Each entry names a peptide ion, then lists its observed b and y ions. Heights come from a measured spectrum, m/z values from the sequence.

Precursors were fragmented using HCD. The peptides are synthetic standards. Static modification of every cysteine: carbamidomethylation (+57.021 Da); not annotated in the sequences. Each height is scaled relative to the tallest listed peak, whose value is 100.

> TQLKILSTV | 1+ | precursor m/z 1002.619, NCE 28
#1 584.377: 100 <b5>
#2 697.461: 78 <b6>
#3 343.198: 47 <b3>
#4 230.114: 41 <b2>
#5 784.493: 29 <b7>
#6 471.293: 27 <b4>
#7 885.540: 23 <b8>
#8 660.429: 15 <y6>
#9 773.513: 11 <y7>
#10 532.334: 1 <y5>

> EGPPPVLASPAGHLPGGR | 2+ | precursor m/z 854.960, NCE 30
#1 761.928: 100 <y16^2>
#2 713.402: 88 <y15^2>
#3 1019.538: 70 <y11>
#4 1328.743: 62 <y14>
#5 386.215: 57 <y4>
#6 861.469: 51 <y9>
#7 948.501: 48 <y10>
#8 1132.622: 46 <y12>
#9 1425.796: 40 <y15>
#10 284.124: 12 <b3>
#11 499.299: 11 <y5>
#12 664.875: 11 <y14^2>
#13 187.071: 9 <b2>
#14 1231.691: 9 <y13>
#15 1323.706: 9 <b14>
#16 690.382: 8 <b7>
#17 381.177: 7 <b4>
#18 790.439: 7 <y17^2>
#19 1210.621: 6 <b13>
#20 693.379: 5 <y7>
#21 761.419: 5 <b8>
#22 175.119: 4 <y1>
#23 636.358: 4 <y6>
#24 289.162: 3 <y3>
#25 577.298: 3 <b6>
#26 764.416: 3 <y8>
#27 848.451: 2 <b9>
#28 566.815: 1 <y12^2>

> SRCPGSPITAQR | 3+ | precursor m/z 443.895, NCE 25
#1 475.262: 100 <y4>
#2 645.277: 62 <b6>
#3 343.203: 57 <y6^2>
#4 685.399: 36 <y6>
#5 371.669: 31 <b7^2>
#6 588.346: 23 <y5>
#7 323.142: 19 <b6^2>
#8 374.215: 18 <y3>
#9 558.245: 10 <b5>
#10 428.211: 7 <b8^2>
#11 404.171: 6 <b3>
#12 855.414: 5 <b8>
#13 175.119: 4 <y1>
#14 238.135: 4 <y4^2>
#15 279.626: 4 <b5^2>
#16 303.178: 4 <y2>
#17 478.735: 4 <b9^2>
#18 772.431: 3 <y7>
#19 244.140: 2 <b2>
#20 386.719: 2 <y7^2>

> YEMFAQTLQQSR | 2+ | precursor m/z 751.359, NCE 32
#1 293.113: 100 <b2>
#2 931.496: 66 <y8>
#3 732.400: 43 <y6>
#4 860.458: 43 <y7>
#5 1078.564: 40 <y9>
#6 1209.604: 27 <y10>
#7 518.268: 22 <y4>
#8 631.352: 21 <y5>
#9 424.154: 19 <b3>
#10 390.210: 12 <y3>
#11 175.119: 9 <y1>
#12 262.151: 9 <y2>
#13 1338.647: 3 <y11>
#14 571.222: 2 <b4>
#15 642.259: 2 <b5>

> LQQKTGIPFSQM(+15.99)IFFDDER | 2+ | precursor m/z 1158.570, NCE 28
#1 769.457: 100 <b7>
#2 1547.683: 79 <y12>
#3 304.162: 43 <y2>
#4 419.188: 21 <y3>
#5 599.351: 21 <b5>
#6 242.150: 14 <b2>
#7 370.208: 14 <b3>
#8 656.373: 14 <b6>
#9 828.352: 14 <y6>
#10 973.969: 14 <y16^2>
#11 1037.999: 14 <y17^2>
#12 498.303: 7 <b4>
#13 534.215: 7 <y4>